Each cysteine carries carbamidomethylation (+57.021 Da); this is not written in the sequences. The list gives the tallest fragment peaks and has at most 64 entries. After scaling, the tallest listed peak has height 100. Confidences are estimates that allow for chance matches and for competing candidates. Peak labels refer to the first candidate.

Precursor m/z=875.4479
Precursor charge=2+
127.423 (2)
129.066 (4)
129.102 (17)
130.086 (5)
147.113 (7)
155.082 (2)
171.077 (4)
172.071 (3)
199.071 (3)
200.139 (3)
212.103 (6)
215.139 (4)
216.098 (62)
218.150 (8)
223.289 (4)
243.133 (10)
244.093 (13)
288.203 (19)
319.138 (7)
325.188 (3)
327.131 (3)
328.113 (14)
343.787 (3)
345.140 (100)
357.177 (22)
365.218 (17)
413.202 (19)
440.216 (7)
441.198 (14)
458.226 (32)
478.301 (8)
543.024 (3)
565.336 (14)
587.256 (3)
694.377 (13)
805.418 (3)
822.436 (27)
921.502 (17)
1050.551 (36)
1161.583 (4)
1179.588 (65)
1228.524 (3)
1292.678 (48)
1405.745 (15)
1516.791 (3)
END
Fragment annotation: {"y1": 147.113, "y2": 218.150, "y3": 365.218, "y4": 478.301, "y5": 565.336, "y6": 694.377, "y7": 822.436, "y8": 921.502, "y9": 1050.551, "y10": 1179.588, "y11": 1292.678, "y12": 1405.745, "b2": 216.098, "b3": 345.140, "b4": 458.226, "y1-18": 129.102, "y1-17": 130.086, "y2-18": 200.139, "y7-17": 805.418, "y10-18": 1161.583, "y13-18": 1516.791, "b2-17": 199.071, "b3-18": 327.131, "b3-17": 328.113, "b4-18": 440.216, "b4-17": 441.198, "int. EL-28": 215.139, "int. EL": 243.133, "int. NE": 244.093, "int. NEL": 357.177}
Peptide call: TNELLEEVQESLFAK
Match confidence: firm
Next best: none close
Modified residues: none
Monoisotopic mass: 1748.8832 Da
Explained intensity: 88%
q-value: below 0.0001
Source protein: Proline--tRNA ligase (proS, A0A060HMU1)
Residues: 394-408
Neutral mass: 1748.881 Da
Order not shown by the fragments: T1-N2

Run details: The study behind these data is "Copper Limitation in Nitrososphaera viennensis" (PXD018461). Organism of origin: Nitrososphaera viennensis EN76. Experimental condition: strain: EN76; material: cells; treatment: copper limitation (TETA chelator); time: 13 days; extract: TRIzol protein extract. The digesting enzyme was trypsin. Acquired on Q Exactive Plus. Note that fragments of known charge are reported as if singly charged.